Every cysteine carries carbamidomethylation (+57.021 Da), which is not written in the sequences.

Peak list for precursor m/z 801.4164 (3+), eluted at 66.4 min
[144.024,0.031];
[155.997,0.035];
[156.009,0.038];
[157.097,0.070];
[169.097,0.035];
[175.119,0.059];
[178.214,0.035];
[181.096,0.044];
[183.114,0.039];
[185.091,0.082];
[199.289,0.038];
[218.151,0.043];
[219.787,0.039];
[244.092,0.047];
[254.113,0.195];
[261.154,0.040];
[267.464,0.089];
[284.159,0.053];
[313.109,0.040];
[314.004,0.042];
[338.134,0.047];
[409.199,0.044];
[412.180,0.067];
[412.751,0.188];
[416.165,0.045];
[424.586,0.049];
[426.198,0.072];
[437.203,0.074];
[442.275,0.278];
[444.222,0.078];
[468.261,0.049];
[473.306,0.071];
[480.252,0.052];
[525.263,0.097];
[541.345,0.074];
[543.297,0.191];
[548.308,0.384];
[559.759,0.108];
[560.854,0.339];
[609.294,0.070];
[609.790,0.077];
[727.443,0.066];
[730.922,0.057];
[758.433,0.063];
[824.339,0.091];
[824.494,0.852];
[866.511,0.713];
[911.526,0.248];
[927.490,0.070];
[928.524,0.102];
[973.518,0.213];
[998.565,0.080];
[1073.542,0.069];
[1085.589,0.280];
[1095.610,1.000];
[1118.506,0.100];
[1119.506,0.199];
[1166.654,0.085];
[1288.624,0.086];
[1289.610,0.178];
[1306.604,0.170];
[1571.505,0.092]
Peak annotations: 1095.610 y11; 824.494 y8; 548.308 y11(2+); 442.275 y4; 911.526 y9; 1119.506 b12-H2O+i; 412.751 y8(2+); 1289.610 b14-NH3; 1118.506 b12-H2O; 824.339 b9-NH3; 1288.624 b14-H2O; 1166.654 y12; 185.091 internal PS; 998.565 y10; 541.345 y5; 157.097 internal PS-CO; 727.443 y7; 175.119 y1; 284.159 internal PSV; 244.092 internal GEG; 183.114 b2-H2O; 169.097 internal AP
Top candidate: LSEGEGNGPPPTVAPSSPSVVPVAR isolated at M+1
Match confidence: highly likely
Mods: none
Chemical formula: C104H169N29O36
Calculated monoisotopic mass: 2400.2285 Da
Bonds covered: 9 of 24
Source protein: TBC1 domain family member 2B (TBC1D2B, Q9UPU7)
Precursor neutral mass: 2401.227 Da (M+1 peak)

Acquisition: Sample source (organism): Homo sapiens. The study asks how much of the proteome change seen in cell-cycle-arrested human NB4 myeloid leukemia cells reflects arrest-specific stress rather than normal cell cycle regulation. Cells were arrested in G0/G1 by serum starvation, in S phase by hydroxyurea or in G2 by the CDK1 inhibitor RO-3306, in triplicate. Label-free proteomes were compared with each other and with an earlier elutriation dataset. Sample details: strain: NB4; material: cells; medium: RPMI-1640; method: label-free nanoLC-MS/MS, Q Exactive, Top10 HCD. The digestion used trypsin. Ion dissociation was performed by HCD.